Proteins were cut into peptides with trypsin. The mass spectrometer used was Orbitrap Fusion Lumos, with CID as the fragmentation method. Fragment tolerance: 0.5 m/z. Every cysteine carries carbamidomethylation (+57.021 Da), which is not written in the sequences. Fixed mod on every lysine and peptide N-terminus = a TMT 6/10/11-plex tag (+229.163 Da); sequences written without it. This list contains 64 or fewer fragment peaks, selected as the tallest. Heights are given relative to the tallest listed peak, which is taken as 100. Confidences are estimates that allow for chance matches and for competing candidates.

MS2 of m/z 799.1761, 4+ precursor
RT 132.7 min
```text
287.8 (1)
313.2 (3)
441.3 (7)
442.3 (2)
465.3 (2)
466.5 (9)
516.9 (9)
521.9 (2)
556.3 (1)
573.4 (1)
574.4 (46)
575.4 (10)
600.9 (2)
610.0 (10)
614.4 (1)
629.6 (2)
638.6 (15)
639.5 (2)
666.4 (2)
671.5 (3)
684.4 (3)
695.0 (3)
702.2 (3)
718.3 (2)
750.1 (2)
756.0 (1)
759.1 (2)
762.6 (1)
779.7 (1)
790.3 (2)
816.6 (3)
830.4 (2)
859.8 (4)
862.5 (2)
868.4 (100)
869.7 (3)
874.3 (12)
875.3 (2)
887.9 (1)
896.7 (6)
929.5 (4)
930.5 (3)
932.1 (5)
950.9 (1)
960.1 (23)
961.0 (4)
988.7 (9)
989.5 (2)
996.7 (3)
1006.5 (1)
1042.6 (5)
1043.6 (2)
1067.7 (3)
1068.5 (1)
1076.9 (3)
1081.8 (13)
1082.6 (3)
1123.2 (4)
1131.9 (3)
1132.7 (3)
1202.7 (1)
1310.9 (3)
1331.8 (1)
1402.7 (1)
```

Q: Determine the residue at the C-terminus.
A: Lysine, written K.

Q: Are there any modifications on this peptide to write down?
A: No, nothing to report.

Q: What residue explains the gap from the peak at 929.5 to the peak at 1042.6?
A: The match is leucine or isoleucine (L/I): gap 113.1, residue mass 113.1.

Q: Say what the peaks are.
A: y(3) 574.4, y(4)^2 466.5, y(5)^2 516.9, y(6)^2 610.0, y(7)^2 638.6, y(8)^2 695.0, y(10)^2 816.6, y(11)^2 896.7, y(12)^2 932.1, y(13)^2 996.7, y(14)^2 1076.9, b(7) 929.5, b(8) 1042.6, b(11)^2 702.2, b(15)^2 960.1, b(16)^2 988.7, b(17)^2 1081.8, b(18)^2 1131.9, b(19)^2 1310.9, y(14)-H2O^2 1067.7, b(18)-H2O^2 1123.2, y(3) 13C 575.4, b(7) 13C 930.5, b(8) 13C 1043.6

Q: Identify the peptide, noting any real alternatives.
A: DLGVTDVLCEACDQLGWTKPTK (0.99)